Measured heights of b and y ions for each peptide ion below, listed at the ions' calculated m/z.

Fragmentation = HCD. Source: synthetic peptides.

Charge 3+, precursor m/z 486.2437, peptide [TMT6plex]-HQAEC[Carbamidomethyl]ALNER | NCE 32
mass 248.147 intensity 999 ion b2(2+)
mass 762.356 intensity 729 ion y6
mass 367.229 intensity 619 ion b1
mass 602.326 intensity 579 ion y5
mass 283.666 intensity 549 ion b3(2+)
mass 531.289 intensity 490 ion y4
mass 348.187 intensity 410 ion b4(2+)
mass 418.204 intensity 390 ion y3
mass 891.399 intensity 320 ion y7
mass 495.288 intensity 270 ion b2
mass 428.203 intensity 260 ion b5(2+)
mass 695.367 intensity 240 ion b4
mass 566.325 intensity 190 ion b3
mass 175.119 intensity 160 ion y1
mass 962.436 intensity 110 ion y8
mass 463.721 intensity 70 ion b6(2+)
mass 304.162 intensity 60 ion y2
mass 381.682 intensity 60 ion y6(2+)
mass 184.118 intensity 50 ion b1(2+)
mass 926.435 intensity 50 ion b6
mass 855.398 intensity 40 ion b5
mass 266.148 intensity 20 ion y4(2+)
mass 446.203 intensity 10 ion y7(2+)

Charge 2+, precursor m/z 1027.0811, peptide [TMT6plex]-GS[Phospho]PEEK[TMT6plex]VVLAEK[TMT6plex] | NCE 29
mass 800.490 intensity 999 ion y10(2+)
mass 376.276 intensity 380 ion y1
mass 454.190 intensity 380 ion b2
mass 1599.972 intensity 360 ion y10
mass 576.355 intensity 210 ion y3
mass 689.440 intensity 170 ion y4
mass 505.318 intensity 150 ion y2
mass 788.508 intensity 130 ion y5
mass 887.576 intensity 110 ion y6
mass 1244.834 intensity 90 ion y7
mass 622.921 intensity 80 ion y7(2+)
mass 839.447 intensity 80 ion b11(2+)
mass 687.442 intensity 70 ion y8(2+)
mass 809.328 intensity 70 ion b5
mass 680.285 intensity 60 ion b4
mass 287.192 intensity 50 ion b1
mass 1373.877 intensity 50 ion y8
mass 739.407 intensity 40 ion b9(2+)
mass 1166.586 intensity 40 ion b6
mass 1265.654 intensity 40 ion b7
mass 774.926 intensity 30 ion b10(2+)
mass 883.989 intensity 30 ion y11(2+)
mass 1364.723 intensity 30 ion b8
mass 1677.886 intensity 30 ion b11
mass 682.865 intensity 20 ion b8(2+)
mass 1477.807 intensity 20 ion b9

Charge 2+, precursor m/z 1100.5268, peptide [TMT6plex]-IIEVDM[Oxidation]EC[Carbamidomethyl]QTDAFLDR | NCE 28
mass 621.336 intensity 999 ion y5
mass 799.476 intensity 709 ion b5
mass 175.119 intensity 589 ion y1
mass 343.254 intensity 539 ion b1
mass 585.381 intensity 450 ion b3
mass 456.338 intensity 400 ion b2
mass 684.449 intensity 310 ion b4
mass 1125.499 intensity 120 ion y9
mass 1401.577 intensity 120 ion y11
mass 1579.718 intensity 110 ion b11
mass 1075.554 intensity 100 ion b7
mass 290.146 intensity 80 ion y2
mass 403.230 intensity 80 ion y3
mass 550.298 intensity 70 ion y4
mass 736.362 intensity 60 ion y6
mass 965.469 intensity 60 ion y8
mass 837.410 intensity 40 ion y7
mass 946.512 intensity 40 ion b6
mass 1235.585 intensity 30 ion b8
mass 1363.644 intensity 30 ion b9
mass 1615.673 intensity 30 ion y13

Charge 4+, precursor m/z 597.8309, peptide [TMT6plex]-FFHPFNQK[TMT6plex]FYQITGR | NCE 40
mass 524.307 intensity 999 ion b2
mass 377.239 intensity 659 ion b1
mass 661.366 intensity 589 ion b3
mass 742.415 intensity 320 ion y10(2+)
mass 815.949 intensity 230 ion y11(2+)
mass 175.119 intensity 180 ion y1
mass 737.394 intensity 180 ion y6
mass 884.462 intensity 170 ion y7
mass 574.331 intensity 160 ion y5
mass 864.475 intensity 160 ion y12(2+)
mass 331.187 intensity 130 ion b3(2+)
mass 621.364 intensity 130 ion y8(2+)
mass 685.393 intensity 130 ion y9(2+)
mass 446.272 intensity 120 ion y4
mass 333.188 intensity 100 ion y3
mass 232.140 intensity 60 ion y2
mass 502.287 intensity 40 ion b8(3+)
mass 379.713 intensity 30 ion b4(2+)
mass 453.247 intensity 30 ion b5(2+)
mass 551.310 intensity 30 ion b9(3+)
mass 510.269 intensity 20 ion b6(2+)
mass 758.419 intensity 20 ion b4
mass 605.664 intensity 10 ion b10(3+)
mass 905.487 intensity 10 ion b5
mass 1019.530 intensity 10 ion b6
mass 1241.720 intensity 10 ion y8